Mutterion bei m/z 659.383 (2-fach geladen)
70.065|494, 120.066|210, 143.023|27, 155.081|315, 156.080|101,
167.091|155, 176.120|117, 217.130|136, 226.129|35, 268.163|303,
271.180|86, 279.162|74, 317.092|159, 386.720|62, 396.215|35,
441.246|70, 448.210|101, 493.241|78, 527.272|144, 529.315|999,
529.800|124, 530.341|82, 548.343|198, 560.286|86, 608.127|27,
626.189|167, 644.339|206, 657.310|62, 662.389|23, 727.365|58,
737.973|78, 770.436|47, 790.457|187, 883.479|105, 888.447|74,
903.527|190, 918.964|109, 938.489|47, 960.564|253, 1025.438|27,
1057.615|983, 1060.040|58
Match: IFPGLQNFLIR
Probability: 0.99
PTMs: none
Chemical formula: C64H100N16O14
Protein: Cytochrome b-c1 complex subunit 8 (LOC113218834, A0A7M7MKL6)
Protein positions: 32-42
Precursor neutral mass: 1316.751 Da
Specificity: one end was not made by the enzyme
Residues the ladder does not order: I1-F2, F8-R11
Matched peaks: 70.065 imm P | 155.081 int. PG | 268.163 int. PGL | 271.180 y2-NH3+ | 529.315 y9++ | 530.341 y4-H2O+ | 548.343 y4+ | 662.389 y5+ | 770.436 b7+ | 790.457 y6+ | 903.527 y7+ | 960.564 y8+ | 1057.615 y9+

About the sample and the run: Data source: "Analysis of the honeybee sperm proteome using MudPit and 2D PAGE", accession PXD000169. The sample was obtained from Apis mellifera. Sample details: material: sperm; time: adult male, 2-3 weeks after emergence; method: MudPIT, strong cation exchange then C18, Agilent QTOF. Proteolytic enzyme: trypsin.